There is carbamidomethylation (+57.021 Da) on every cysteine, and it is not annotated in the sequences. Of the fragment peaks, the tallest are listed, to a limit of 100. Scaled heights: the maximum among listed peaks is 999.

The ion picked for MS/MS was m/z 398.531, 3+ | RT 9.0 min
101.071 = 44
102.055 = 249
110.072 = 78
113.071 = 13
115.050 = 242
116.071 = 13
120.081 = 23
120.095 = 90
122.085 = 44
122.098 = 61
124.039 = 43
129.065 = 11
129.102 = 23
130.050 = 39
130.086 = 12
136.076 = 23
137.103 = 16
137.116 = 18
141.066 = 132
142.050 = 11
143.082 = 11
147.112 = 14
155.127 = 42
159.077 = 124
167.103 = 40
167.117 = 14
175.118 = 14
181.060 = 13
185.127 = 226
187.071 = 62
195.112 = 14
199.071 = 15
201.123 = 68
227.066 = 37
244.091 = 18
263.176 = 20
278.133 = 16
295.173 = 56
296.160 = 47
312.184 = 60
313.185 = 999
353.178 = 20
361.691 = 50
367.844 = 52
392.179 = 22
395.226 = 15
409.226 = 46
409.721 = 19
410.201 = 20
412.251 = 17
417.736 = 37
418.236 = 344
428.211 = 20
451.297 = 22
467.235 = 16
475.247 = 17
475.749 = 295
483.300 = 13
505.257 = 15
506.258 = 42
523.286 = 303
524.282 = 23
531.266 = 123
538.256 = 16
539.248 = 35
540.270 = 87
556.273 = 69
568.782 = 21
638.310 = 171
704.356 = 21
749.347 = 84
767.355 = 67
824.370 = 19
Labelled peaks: 101.071 -> imm Q; 102.055 -> imm E; 115.050 -> b2; 159.077 -> int. GE-28; 167.117 -> y1-18; 185.127 -> y1; 187.071 -> int. GE; 244.091 -> b3; 295.173 -> y2-18; 296.160 -> y2-17; 313.185 -> y2; 353.178 -> y5-17^2; 361.691 -> y5^2; 395.226 -> int. DLR(+10.01); 409.226 -> y6-18^2; 409.721 -> y6-17^2; 410.201 -> y3-18; 418.236 -> y6^2; 428.211 -> y3; 467.235 -> y7-17^2; 475.749 -> y7^2; 523.286 -> int. DLR(+10.01)Q; 531.266 -> y8-18^2; 538.256 -> y4-18; 539.248 -> y4-17; 540.270 -> y8^2; 556.273 -> y4; 568.782 -> y9^2; 638.310 -> b6; 749.347 -> b7-17
Leading candidate: GGEDLR(+10.01)QDQR(+10.01)
Reliability: 0.99
Could also be: none close
Calculated mass: 1192.5700 Da; Bonds covered: 9 of 9; From protein: DNA-dependent protein kinase catalytic subunit (PRKDC, P78527); Residues: 3754-3763; Observed mass: 1192.571 Da; Residues whose order the peaks leave open: none

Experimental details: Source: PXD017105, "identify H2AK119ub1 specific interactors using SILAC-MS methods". Sample species: Homo sapiens. Conditions of this sample: strain: HEK293T; material: nuclear extract pull-down; extract: mononucleosome pull-down, in-gel digest; bait: H2AK119ub1 mononucleosome and unmodified H2A mononucleosome mixed. Protein cleavage by trypsin. Instrument: Q Exactive, HCD.